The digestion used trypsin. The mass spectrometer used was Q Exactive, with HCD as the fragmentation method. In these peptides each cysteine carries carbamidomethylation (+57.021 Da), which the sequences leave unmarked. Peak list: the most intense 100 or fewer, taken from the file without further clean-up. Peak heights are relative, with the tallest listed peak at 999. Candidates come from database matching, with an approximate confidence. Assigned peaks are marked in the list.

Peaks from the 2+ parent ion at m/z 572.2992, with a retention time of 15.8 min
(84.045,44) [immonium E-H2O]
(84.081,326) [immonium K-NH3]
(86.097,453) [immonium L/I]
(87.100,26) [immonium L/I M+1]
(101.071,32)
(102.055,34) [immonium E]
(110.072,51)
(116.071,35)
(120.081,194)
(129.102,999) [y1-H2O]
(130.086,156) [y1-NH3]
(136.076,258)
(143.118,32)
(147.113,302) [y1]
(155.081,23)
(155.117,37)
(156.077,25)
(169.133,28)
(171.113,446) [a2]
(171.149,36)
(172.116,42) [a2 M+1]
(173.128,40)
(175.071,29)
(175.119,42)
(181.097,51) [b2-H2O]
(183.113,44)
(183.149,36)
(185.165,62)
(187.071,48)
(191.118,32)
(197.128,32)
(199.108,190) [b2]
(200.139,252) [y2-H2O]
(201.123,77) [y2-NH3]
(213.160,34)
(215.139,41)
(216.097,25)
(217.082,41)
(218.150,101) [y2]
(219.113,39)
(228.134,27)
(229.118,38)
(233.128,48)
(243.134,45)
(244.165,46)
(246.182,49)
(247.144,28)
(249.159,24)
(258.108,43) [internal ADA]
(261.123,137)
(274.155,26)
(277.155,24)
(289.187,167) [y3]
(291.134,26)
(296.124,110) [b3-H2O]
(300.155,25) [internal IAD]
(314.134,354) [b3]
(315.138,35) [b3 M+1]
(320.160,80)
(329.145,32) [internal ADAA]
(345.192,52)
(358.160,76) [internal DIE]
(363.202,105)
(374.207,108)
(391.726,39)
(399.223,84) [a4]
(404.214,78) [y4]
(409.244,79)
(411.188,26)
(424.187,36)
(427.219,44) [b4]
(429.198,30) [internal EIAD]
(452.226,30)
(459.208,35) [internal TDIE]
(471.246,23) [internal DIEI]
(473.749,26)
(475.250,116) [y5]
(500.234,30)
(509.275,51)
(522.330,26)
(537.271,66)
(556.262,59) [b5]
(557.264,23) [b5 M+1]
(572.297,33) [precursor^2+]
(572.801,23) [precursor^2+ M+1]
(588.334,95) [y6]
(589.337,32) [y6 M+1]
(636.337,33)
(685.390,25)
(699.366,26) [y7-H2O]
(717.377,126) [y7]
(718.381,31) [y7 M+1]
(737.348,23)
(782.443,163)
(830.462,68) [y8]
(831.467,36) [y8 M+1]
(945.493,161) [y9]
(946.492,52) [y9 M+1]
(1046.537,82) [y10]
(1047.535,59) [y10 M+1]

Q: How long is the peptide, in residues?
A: 11 residues long.

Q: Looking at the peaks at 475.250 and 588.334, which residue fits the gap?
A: Gap: 113.084 | Match: leucine or isoleucine (L/I) | Residue mass: 113.084

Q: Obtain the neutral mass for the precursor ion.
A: It comes to 1142.584 Da, via (m/z − 1.00728) × 2.

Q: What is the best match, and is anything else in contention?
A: PTDIEIADAAK
Conf.: 0.99

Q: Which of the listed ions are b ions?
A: b2, b3, b4 and b5.

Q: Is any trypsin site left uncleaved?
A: None.

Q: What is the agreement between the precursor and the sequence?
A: The theoretical value, m/z 572.2982, yields a relative error of +1.7 ppm.